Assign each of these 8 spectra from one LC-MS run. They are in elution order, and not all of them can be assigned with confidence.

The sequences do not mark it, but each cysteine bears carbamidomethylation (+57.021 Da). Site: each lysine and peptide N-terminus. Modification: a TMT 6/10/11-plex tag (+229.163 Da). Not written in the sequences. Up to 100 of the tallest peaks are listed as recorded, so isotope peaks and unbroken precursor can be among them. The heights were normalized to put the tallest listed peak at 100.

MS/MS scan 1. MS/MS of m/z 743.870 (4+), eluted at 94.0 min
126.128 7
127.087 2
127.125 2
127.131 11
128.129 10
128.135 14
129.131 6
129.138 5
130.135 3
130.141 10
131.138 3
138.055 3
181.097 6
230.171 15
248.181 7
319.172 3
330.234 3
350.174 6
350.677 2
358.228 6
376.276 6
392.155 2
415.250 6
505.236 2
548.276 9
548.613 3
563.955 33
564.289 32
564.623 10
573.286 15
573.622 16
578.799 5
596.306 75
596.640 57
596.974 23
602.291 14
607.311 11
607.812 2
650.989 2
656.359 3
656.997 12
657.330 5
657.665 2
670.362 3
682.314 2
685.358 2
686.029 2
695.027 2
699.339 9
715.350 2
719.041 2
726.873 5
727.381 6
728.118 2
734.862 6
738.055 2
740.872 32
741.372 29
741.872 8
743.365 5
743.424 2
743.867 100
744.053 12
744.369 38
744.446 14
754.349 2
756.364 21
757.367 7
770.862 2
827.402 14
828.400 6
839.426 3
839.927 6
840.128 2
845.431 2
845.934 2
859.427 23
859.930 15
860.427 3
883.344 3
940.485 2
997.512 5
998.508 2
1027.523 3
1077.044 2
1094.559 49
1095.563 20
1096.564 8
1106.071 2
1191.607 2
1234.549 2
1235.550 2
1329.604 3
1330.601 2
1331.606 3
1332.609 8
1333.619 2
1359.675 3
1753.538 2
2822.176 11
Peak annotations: y(3) +SGR = 319.172 | y(5) +GE = 505.236 | y(6) +P = 602.291 | y(7) +P = 699.339 | y(7)^2+ = 350.174 | y(8) +G = 756.364 | y(9) +A = 827.402 | y(10) +L = 940.485 | y(11) +G = 997.512 | y(12) +P = 1094.559 | y(13) +P = 1191.607 | y(13)^2+ = 596.306 | b(1) +Q = 358.228 | b(2) +G = 415.250 | b(5) +PSG = 656.359 | b(10)^2+ = 578.799 | b(11)^2+ +G = 607.311 | b(14)^2+ +PP[Oxidation]G = 740.872 | y(7)-17 = 682.314 | a(1) = 330.234 | p^4+ = 743.867 | tag ion = 230.171 | reporter = 126.128 | reporter = 127.125 | reporter = 127.131 | reporter = 128.129 | reporter = 128.135 | reporter = 129.131 | reporter = 129.138 | reporter = 130.135 | reporter = 130.141 | reporter = 131.138 | y(7)^2+ 13C = 350.677 | b(11)^2+ 13C = 607.812 | b(14)^2+ 13C = 741.372 | b(14)^2+ 13C2 = 741.872 | y(8) 13C = 757.367 | y(9) 13C = 828.400 | y(11) 13C = 998.508 | y(12) 13C = 1095.563 | y(12) 13C2 = 1096.564
Interpretation: QGPSGASGERGPP[Oxidation]GPM[Oxidation]GPPGLAGPPGESGR (prob. 0.70); alternatively something unlisted (prob. 0.30)

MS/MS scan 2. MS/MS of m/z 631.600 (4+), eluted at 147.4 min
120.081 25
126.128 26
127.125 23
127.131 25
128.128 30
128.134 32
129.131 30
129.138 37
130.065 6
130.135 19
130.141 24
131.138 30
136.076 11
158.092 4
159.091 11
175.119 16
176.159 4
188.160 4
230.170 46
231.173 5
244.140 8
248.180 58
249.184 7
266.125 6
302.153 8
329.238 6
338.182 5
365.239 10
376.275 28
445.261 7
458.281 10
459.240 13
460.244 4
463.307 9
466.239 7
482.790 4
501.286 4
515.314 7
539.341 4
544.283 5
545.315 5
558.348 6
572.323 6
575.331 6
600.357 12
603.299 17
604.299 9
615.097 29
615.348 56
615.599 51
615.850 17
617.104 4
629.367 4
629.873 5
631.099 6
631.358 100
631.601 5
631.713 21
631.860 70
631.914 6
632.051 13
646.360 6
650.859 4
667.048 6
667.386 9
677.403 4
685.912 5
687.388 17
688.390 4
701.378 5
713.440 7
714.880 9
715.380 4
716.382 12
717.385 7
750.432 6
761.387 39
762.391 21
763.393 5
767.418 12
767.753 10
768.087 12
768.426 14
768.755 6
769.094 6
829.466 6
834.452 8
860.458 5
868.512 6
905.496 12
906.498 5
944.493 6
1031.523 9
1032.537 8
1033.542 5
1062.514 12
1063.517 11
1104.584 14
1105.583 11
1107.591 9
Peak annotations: y(1) +K = 376.275 | y(2) +S = 463.307 | y(4) +DV = 677.403 | b(2) +ND = 459.240 | b(3) +L = 572.323 | b(5) +TR = 829.466 | b(7)^2+ +EE = 544.283 | b(10)^2+ +IVE = 714.880 | p-64^4+ = 615.097 | p^4+ = 631.099 | tag ion = 230.170 | reporter = 126.128 | reporter = 127.125 | reporter = 127.131 | reporter = 128.128 | reporter = 128.134 | reporter = 129.131 | reporter = 129.138 | reporter = 130.135 | reporter = 130.141 | reporter = 131.138 | tag ion 13C = 231.173 | b(2) 13C = 460.244 | p-64^4+ 13C = 615.348 | p-64^4+ 13C2 = 615.599 | p-64^4+ 13C3 = 615.850 | b(10)^2+ 13C = 715.380
Interpretation: NDLTREEIVELM[Oxidation]RDVSK at M+2 (prob. 0.90)
Molecular formula: C101[13C]8H187N27[15N]2O36S | Species: Homo sapiens

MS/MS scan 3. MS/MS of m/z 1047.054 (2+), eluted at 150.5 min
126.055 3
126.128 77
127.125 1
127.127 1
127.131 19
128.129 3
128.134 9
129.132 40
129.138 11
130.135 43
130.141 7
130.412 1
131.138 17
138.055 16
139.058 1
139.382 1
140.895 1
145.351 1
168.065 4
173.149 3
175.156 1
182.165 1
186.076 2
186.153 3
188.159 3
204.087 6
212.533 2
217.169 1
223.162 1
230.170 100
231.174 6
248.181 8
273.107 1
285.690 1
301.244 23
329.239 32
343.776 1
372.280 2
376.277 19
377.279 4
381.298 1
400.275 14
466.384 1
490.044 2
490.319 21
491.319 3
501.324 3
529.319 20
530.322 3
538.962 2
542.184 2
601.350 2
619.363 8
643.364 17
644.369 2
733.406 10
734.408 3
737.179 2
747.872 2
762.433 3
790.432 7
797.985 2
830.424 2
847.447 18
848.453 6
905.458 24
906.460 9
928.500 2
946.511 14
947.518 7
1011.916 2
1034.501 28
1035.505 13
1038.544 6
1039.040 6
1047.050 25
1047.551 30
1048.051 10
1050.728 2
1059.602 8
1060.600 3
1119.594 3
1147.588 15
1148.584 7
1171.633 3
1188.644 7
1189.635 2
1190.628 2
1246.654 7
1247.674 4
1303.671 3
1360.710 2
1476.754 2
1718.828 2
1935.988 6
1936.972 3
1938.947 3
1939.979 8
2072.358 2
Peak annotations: y(1) +K = 376.277 | y(2) +N = 490.319 | y(3) +E = 619.363 | y(4) +N = 733.406 | y(5) +N = 847.447 | y(6) +V = 946.511 | y(7) +I = 1059.602 | y(8) +E = 1188.644 | y(9) +D = 1303.671 | b(1) +V = 329.239 | b(2) +A = 400.275 | b(3) +E = 529.319 | b(4) +N = 643.364 | b(5) +F = 790.432 | b(6) +D = 905.458 | b(7) +E = 1034.501 | b(8) +I = 1147.588 | b(9) +V = 1246.654 | y(3)-18 = 601.350 | y(5)-17 = 830.424 | y(6)-18 = 928.500 | a(1) = 301.244 | a(2) = 372.280 | a(3) = 501.324 | a(5) = 762.433 | a(8) = 1119.594 | p-17^2+ = 1038.544 | p^2+ = 1047.050 | tag ion = 230.170 | reporter = 126.128 | reporter = 127.125 | reporter = 127.127 | reporter = 127.131 | reporter = 128.129 | reporter = 128.134 | reporter = 129.132 | reporter = 129.138 | reporter = 130.135 | reporter = 130.141 | reporter = 131.138 | tag ion 13C = 231.174 | y(1) 13C = 377.279 | y(2) 13C = 491.319 | b(3) 13C = 530.322 | b(4) 13C = 644.369 | y(4) 13C = 734.408 | y(5) 13C = 848.453 | b(6) 13C = 906.460 | y(6) 13C = 947.518 | b(7) 13C = 1035.505 | p-17^2+ 13C = 1039.040 | p^2+ 13C = 1047.551 | p^2+ 13C2 = 1048.051 | y(7) 13C = 1060.600 | b(8) 13C = 1148.584
Interpretation: VAENFDEIVNNENK (prob. 0.99)
Molecular formula: C85[13C]8H147N21[15N]2O31 | Species: Homo sapiens | Specificity: one end was not made by the enzyme

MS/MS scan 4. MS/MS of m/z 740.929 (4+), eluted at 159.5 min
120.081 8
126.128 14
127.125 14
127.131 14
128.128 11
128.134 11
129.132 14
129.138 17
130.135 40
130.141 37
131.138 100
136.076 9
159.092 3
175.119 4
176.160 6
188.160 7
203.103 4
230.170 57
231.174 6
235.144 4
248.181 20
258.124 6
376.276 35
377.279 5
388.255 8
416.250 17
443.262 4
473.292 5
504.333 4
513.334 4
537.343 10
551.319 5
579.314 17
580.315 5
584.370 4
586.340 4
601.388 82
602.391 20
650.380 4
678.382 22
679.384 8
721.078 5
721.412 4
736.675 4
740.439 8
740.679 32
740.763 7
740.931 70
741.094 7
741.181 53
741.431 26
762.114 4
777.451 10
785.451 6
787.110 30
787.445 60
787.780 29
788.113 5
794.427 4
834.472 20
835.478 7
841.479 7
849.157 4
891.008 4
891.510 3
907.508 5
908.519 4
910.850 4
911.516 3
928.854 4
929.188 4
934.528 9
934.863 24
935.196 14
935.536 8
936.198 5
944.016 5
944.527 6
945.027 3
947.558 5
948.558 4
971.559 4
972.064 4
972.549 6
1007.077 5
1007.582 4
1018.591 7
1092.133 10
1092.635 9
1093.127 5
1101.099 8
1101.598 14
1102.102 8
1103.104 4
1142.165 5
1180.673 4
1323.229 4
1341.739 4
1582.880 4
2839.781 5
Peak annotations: y(1) +K = 376.276 | y(2) +Q = 504.333 | y(3) +P = 601.388 | y(5)^2+ +KD = 537.343 | y(13)^2+ = 971.559 | y(14)^2+ +A = 1007.077 | y(16)^2+ +GL = 1092.133 | b(1) +W = 416.250 | b(2) +Y = 579.314 | b(3) +V = 678.382 | b(4) +V = 777.451 | b(5) +G = 834.472 | b(6) +L = 947.558 | b(7) +A = 1018.591 | b(15)^2+ = 944.016 | b(17)^3+ +KD = 787.110 | y(6)-17^2+ = 586.340 | y(9)-17^2+ = 785.451 | y(12)-17^2+ = 934.528 | a(1) = 388.255 | a(2) = 551.319 | p^4+ = 740.679 | DK internal = 473.292 | Imm-Y = 136.076 | Imm-W = 159.092 | tag ion = 230.170 | reporter = 126.128 | reporter = 127.125 | reporter = 127.131 | reporter = 128.128 | reporter = 128.134 | reporter = 129.132 | reporter = 129.138 | reporter = 130.135 | reporter = 130.141 | reporter = 131.138 | tag ion 13C = 231.174 | y(1) 13C = 377.279 | b(2) 13C = 580.315 | y(3) 13C = 602.391 | b(3) 13C = 679.384 | p^4+ 13C = 740.931 | p^4+ 13C2 = 741.181 | p^4+ 13C3 = 741.431 | b(17)^3+ 13C = 787.445 | b(17)^3+ 13C2 = 787.780 | b(17)^3+ 13C3 = 788.113 | b(5) 13C = 835.478 | b(6) 13C = 948.558 | y(13)^2+ 13C = 972.064 | y(14)^2+ 13C = 1007.582 | y(16)^2+ 13C = 1092.635 | y(16)^2+ 13C2 = 1093.127
Interpretation: WYVVGLAGNAILREDKDPQK at M+1 (prob. 0.99)
Molecular formula: C127[13C]12H222N31[15N]3O36 | Species: Homo sapiens

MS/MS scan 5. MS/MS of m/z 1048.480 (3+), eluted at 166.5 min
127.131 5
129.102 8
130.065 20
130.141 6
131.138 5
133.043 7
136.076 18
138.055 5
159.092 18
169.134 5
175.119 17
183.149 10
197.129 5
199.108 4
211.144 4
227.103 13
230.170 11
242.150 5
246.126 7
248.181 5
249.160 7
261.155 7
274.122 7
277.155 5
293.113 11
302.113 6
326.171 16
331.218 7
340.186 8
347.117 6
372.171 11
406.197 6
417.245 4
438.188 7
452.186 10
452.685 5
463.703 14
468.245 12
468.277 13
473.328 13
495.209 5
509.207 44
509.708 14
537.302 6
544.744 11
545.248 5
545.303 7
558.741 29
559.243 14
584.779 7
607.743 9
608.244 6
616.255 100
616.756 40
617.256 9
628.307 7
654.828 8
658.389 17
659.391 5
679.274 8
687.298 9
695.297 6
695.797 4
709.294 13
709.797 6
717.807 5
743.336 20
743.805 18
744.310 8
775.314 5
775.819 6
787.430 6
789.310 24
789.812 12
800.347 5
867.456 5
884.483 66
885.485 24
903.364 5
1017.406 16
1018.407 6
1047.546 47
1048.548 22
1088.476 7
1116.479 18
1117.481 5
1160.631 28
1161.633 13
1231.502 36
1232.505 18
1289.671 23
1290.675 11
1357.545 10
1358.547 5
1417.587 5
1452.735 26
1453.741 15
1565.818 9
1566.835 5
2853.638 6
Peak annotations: y(1) +R = 175.119 | y(3) +IE = 417.245 | y(4) +Q = 545.303 | y(5) +L = 658.389 | y(6) +E = 787.430 | y(7) +P = 884.483 | y(9) +IY = 1160.631 | y(10) +E = 1289.671 | y(11) +Y = 1452.735 | y(12) +L = 1565.818 | b(1) +T = 331.218 | b(2) +H = 468.277 | b(3) +C = 628.307 | b(4) +D = 743.336 | b(4)^2+ = 372.171 | b(5) +C = 903.364 | b(5)^2+ = 452.186 | b(6) +N = 1017.406 | b(6)^2+ = 509.207 | b(7) +V = 1116.479 | b(7)^2+ = 558.741 | b(8) +D = 1231.502 | b(8)^2+ = 616.255 | b(9) +W = 1417.587 | b(9)^2+ = 709.294 | b(10)^2+ +C = 789.310 | y(7)-17 = 867.456 | b(8)-17^2+ = 607.743 | a(7) = 1088.476 | PE-28 internal = 199.108 | PE internal = 227.103 | LQ internal = 242.150 | CL-28 internal = 246.126 | LY-28 internal = 249.160 | CL internal = 274.122 | LY internal = 277.155 | YE internal = 293.113 | DW internal = 302.113 | PEL internal = 340.186 | WC internal = 347.117 | LYE internal = 406.197 | PELQ internal = 468.245 | Imm-C(cam) = 133.043 | Imm-Y = 136.076 | Imm-W = 159.092 | tag ion = 230.170 | reporter = 127.131 | reporter = 130.141 | reporter = 131.138 | b(5)^2+ 13C = 452.685 | b(6)^2+ 13C = 509.708 | b(7)^2+ 13C = 559.243 | b(8)-17^2+ 13C = 608.244 | b(8)^2+ 13C = 616.756 | b(8)^2+ 13C2 = 617.256 | y(5) 13C = 659.391 | b(9)^2+ 13C = 709.797 | b(10)^2+ 13C = 789.812 | y(7) 13C = 885.485 | b(6) 13C = 1018.407 | b(7) 13C = 1117.481 | y(9) 13C = 1161.633 | b(8) 13C = 1232.505 | y(10) 13C = 1290.675 | y(11) 13C = 1453.741 | y(12) 13C = 1566.835
Interpretation: THCDCNVDWCLYEIYPELQIER at M+1 (prob. 0.99)
Molecular formula: C134[13C]4H205N34[15N]O43S3 | Species: Homo sapiens

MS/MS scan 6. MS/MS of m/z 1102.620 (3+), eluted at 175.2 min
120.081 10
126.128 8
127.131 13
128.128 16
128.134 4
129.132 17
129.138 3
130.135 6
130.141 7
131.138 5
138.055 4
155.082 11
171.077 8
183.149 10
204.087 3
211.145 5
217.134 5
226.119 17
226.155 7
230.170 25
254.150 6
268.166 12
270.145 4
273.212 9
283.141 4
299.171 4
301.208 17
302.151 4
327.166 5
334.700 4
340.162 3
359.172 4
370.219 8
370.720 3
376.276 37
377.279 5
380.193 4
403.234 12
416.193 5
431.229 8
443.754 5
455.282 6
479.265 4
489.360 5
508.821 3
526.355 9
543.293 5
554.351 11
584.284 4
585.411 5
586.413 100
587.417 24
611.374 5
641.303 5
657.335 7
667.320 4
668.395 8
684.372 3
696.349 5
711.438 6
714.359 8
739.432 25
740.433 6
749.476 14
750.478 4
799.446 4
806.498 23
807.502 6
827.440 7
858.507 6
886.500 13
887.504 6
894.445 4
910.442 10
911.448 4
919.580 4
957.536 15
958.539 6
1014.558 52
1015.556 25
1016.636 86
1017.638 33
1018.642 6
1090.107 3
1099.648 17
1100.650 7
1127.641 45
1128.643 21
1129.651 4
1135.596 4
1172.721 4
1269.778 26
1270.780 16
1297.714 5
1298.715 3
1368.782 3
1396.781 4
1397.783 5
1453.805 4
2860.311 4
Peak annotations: y(1) +K = 376.276 | y(2) +I = 489.360 | y(3) +P = 586.413 | y(4) +Y = 749.476 | y(5) +G = 806.498 | y(6) +L = 919.580 | y(7) +P = 1016.636 | y(7)^2+ = 508.821 | y(9) +GV = 1172.721 | y(10) +P = 1269.778 | y(20)^2+ = 1090.107 | b(1) +A = 301.208 | b(3) +PG = 455.282 | b(4) +V = 554.351 | b(5) +G = 611.374 | b(6) +G = 668.395 | b(7) +A = 739.432 | b(8) +F = 886.500 | b(9) +A = 957.536 | b(10) +G = 1014.558 | b(11) +I = 1127.641 | b(13) +P[Oxidation]G = 1297.714 | b(14) +V = 1396.781 | b(15) +G = 1453.805 | a(1) = 273.212 | a(4) = 526.355 | a(7) = 711.438 | a(8) = 858.507 | a(11) = 1099.648 | a(14) = 1368.782 | PG internal = 155.082 | P[Oxidation]G internal = 171.077 | PL-28 internal = 183.149 | PL internal = 211.145 | PQ internal = 226.119 | PGV internal = 254.150 | PLG internal = 268.166 | P[Oxidation]GV internal = 270.145 | GPQ internal = 283.141 | GPF internal = 302.151 | P[Oxidation]GVG internal = 327.166 | GGPQ internal = 340.162 | GPFG internal = 359.172 | GPQP internal = 380.193 | PLGY internal = 431.229 | PQPGV internal = 479.265 | PFGGPQ internal = 584.284 | Imm-F = 120.081 | tag ion = 230.170 | reporter = 126.128 | reporter = 127.131 | reporter = 128.128 | reporter = 128.134 | reporter = 129.132 | reporter = 129.138 | reporter = 130.135 | reporter = 130.141 | reporter = 131.138 | y(1) 13C = 377.279 | y(3) 13C = 587.417 | b(7) 13C = 740.433 | y(4) 13C = 750.478 | y(5) 13C = 807.502 | b(8) 13C = 887.504 | b(9) 13C = 958.539 | b(10) 13C = 1015.556 | y(7) 13C = 1017.638 | y(7) 13C2 = 1018.642 | a(11) 13C = 1100.650 | b(11) 13C = 1128.643 | b(11) 13C2 = 1129.651 | y(10) 13C = 1270.780 | b(13) 13C = 1298.715 | b(14) 13C = 1397.783
Interpretation: APGVGGAFAGIP[Oxidation]GVGPFGGPQPGVPLGYPIK (prob. 0.75); alternatively something unlisted (prob. 0.25)

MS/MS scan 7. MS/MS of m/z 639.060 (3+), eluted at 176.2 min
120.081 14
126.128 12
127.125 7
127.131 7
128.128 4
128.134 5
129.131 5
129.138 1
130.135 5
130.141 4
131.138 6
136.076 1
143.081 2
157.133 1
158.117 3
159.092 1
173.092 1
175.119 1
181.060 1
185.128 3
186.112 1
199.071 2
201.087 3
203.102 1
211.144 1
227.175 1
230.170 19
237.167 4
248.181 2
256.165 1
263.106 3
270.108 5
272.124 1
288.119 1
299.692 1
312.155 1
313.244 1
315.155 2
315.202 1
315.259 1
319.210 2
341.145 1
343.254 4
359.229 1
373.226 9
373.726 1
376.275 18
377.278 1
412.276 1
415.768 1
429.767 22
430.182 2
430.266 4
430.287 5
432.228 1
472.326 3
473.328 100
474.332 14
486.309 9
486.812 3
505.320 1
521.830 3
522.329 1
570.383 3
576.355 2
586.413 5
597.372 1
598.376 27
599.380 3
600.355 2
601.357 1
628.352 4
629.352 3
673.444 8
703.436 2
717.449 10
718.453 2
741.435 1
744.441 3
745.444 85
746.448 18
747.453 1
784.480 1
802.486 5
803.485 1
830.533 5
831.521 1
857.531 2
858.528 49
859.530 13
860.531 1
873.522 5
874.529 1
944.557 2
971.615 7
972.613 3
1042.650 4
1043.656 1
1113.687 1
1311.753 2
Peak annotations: y(1) +K = 376.275 | y(2) +P = 473.328 | y(2)^2+ = 237.167 | y(3) +L = 586.413 | y(4) +S = 673.444 | y(5) +E = 802.486 | y(6) +A = 873.522 | y(7) +A = 944.557 | b(1) +L = 343.254 | b(2) +S = 430.287 | b(4) +PA = 598.376 | b(5) +F = 745.444 | b(6) +I = 858.528 | b(7) +L = 971.615 | b(8) +A = 1042.650 | b(9) +A = 1113.687 | y(5)-18 = 784.480 | b(2)-18 = 412.276 | b(11)-18 = 1311.753 | a(1) = 315.259 | a(4) = 570.383 | a(5) = 717.449 | a(6) = 830.533 | AA internal = 143.081 | LA-28 internal = 157.133 | AE-28 internal = 173.092 | LA internal = 185.128 | AE internal = 201.087 | LP internal = 211.144 | IL internal = 227.175 | LAA internal = 256.165 | AES-18 internal = 270.108 | AAE internal = 272.124 | AES internal = 288.119 | Imm-F = 120.081 | tag ion = 230.170 | reporter = 126.128 | reporter = 127.125 | reporter = 127.131 | reporter = 128.128 | reporter = 128.134 | reporter = 129.131 | reporter = 129.138 | reporter = 130.135 | reporter = 130.141 | reporter = 131.138 | y(1) 13C = 377.278 | y(2) 13C = 474.332 | b(4) 13C = 599.380 | a(5) 13C = 718.453 | b(5) 13C = 746.448 | b(5) 13C2 = 747.453 | y(5) 13C = 803.485 | b(6) 13C = 859.530 | b(6) 13C2 = 860.531 | y(6) 13C = 874.529 | b(7) 13C = 972.613 | b(8) 13C = 1043.656
Interpretation: LSPAFILAAESLPK (prob. 0.99)
Molecular formula: C85[13C]8H153N17[15N]2O23 | Species: Homo sapiens | Specificity: one end was not made by the enzyme

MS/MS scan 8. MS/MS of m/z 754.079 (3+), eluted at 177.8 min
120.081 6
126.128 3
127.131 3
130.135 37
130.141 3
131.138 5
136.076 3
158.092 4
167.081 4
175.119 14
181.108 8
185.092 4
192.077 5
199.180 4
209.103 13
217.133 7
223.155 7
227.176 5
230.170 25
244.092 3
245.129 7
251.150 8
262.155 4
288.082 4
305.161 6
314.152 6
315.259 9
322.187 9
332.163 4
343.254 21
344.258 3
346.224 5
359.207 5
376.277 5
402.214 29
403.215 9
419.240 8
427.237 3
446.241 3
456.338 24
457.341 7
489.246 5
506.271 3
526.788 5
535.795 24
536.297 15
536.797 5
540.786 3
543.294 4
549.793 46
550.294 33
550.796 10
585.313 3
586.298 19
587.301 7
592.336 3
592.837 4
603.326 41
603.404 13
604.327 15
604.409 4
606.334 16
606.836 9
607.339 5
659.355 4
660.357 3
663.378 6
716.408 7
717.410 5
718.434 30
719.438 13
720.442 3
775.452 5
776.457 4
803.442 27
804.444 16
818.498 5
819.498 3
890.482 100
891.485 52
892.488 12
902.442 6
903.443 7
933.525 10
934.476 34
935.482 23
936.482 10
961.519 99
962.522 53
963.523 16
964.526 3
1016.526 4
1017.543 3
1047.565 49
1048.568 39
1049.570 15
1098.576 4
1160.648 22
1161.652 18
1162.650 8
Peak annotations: y(1) +R = 175.119 | y(2) +F = 322.187 | y(3) +P = 419.240 | y(4) +S = 506.271 | y(5) +P = 603.326 | y(6) +I = 716.408 | y(7) +S = 803.442 | y(8) +M = 934.476 | y(9) +L = 1047.565 | y(10) +L = 1160.648 | b(1) +L = 343.254 | b(2) +L = 456.338 | b(3) +F = 603.404 | b(4) +D = 718.434 | b(5) +G = 775.452 | b(6) +D = 890.482 | b(7) +A = 961.519 | b(8) +H = 1098.576 | b(8)^2+ = 549.793 | b(9)^2+ +L = 606.334 | y(1)-17 = 158.092 | y(2)-17 = 305.161 | y(3)-17 = 402.214 | y(4)-17 = 489.246 | y(4)-17^2+ = 245.129 | y(5)-18 = 585.313 | y(5)-17 = 586.298 | b(8)-18^2+ = 540.786 | a(1) = 315.259 | a(7) = 933.525 | PS-18 internal = 167.081 | AH-28 internal = 181.108 | PS internal = 185.092 | LL-28 internal = 199.180 | AH internal = 209.103 | HL-28 internal = 223.155 | LL internal = 227.176 | GDA internal = 244.092 | HL internal = 251.150 | DGD internal = 288.082 | LMS-18 internal = 314.152 | LMS internal = 332.163 | Imm-F = 120.081 | tag ion = 230.170 | reporter = 126.128 | reporter = 127.131 | reporter = 130.135 | reporter = 130.141 | reporter = 131.138 | b(1) 13C = 344.258 | y(3)-17 13C = 403.215 | b(2) 13C = 457.341 | b(8)^2+ 13C = 550.294 | b(8)^2+ 13C2 = 550.796 | y(5)-17 13C = 587.301 | y(5) 13C = 604.327 | b(3) 13C = 604.409 | b(9)^2+ 13C = 606.836 | b(9)^2+ 13C2 = 607.339 | y(6) 13C = 717.410 | b(4) 13C = 719.438 | b(4) 13C2 = 720.442 | b(5) 13C = 776.457 | y(7) 13C = 804.444 | b(6) 13C = 891.485 | b(6) 13C2 = 892.488 | y(8) 13C = 935.482 | y(8) 13C2 = 936.482 | b(7) 13C = 962.522 | b(7) 13C2 = 963.523 | b(7) 13C3 = 964.526 | y(9) 13C = 1048.568 | y(9) 13C2 = 1049.570 | y(10) 13C = 1161.652 | y(10) 13C2 = 1162.650
Interpretation: LLFDGDAHLLMSIPSPFR at M+2 (prob. 0.99)
Molecular formula: C102[13C]4H165N24[15N]O27S | Species: Homo sapiens

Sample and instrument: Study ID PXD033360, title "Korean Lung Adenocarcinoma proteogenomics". The sample was prepared from Homo sapiens. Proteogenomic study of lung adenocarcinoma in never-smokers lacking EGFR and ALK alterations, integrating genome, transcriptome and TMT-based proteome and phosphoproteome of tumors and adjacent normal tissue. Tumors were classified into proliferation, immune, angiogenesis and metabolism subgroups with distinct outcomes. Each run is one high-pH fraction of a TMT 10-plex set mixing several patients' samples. Sample details: material: lung tissue; clinical group: never-smoker lung adenocarcinoma without EGFR or ALK alteration; extract: tryptic peptides, high-pH reversed-phase fraction, global proteome; fraction: 24. For digestion, trypsin was used. Instrument used: Q Exactive. Fragmentation used: HCD.